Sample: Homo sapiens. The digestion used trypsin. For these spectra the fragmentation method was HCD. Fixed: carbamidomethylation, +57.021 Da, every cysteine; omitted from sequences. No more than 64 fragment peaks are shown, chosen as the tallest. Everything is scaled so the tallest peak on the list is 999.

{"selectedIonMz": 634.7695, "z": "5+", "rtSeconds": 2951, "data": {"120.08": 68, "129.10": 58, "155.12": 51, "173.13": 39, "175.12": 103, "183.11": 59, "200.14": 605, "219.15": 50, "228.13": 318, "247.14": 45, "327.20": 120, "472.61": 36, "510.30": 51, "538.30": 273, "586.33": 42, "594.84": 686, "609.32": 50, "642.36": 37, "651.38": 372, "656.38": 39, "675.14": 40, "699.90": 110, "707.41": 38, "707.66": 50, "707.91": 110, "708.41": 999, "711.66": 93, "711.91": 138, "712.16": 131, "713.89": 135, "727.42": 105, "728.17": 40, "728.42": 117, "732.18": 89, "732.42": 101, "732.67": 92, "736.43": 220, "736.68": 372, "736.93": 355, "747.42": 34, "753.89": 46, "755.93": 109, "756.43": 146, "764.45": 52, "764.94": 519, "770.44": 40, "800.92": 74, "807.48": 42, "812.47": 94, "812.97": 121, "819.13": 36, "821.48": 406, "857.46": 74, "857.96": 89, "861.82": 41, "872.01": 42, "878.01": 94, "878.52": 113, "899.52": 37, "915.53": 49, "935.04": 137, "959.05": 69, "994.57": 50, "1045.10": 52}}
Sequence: NIVFLKTHKTASSTLLNILFRFGQKHR
Probability correct: 99%
Could also be: none close
Chemical formula: C146H237N43O36 | Monoisotopic mass: 3168.8036 Da | From protein: Galactosylceramide sulfotransferase (GAL3ST1, Q99999) | Protein positions: 77-103
Peak annotations: 120.08: Imm-F, 175.12: y1, 200.14: a2, 219.15: int(VF-CO), 228.13: b2, 247.14: int(VF), 327.20: b3, 472.61: y11 3+, 510.30: y12 3+, 538.30: y8 2+, 586.33: y9-NH3 2+, 594.84: y9 2+, 651.38: y10 2+, 699.90: y11-NH3 2+, 708.41: y11 2+, 755.93: b14-H2O 2+, 756.43: y12-NH3 2+, 764.94: y12 2+, 812.47: b15-H2O 2+, 812.97: b15-H2O 2+ M+1, 819.13: y21 3+, 821.48: b15 2+, 861.82: y22 3+, 872.01: y14 2+, 878.01: b16 2+, 878.52: b16 2+ M+1, 899.52: y23 3+, 915.53: y15 2+, 935.04: b17 2+, 959.05: y16 2+, 994.57: y17 2+, 1045.10: y18 2+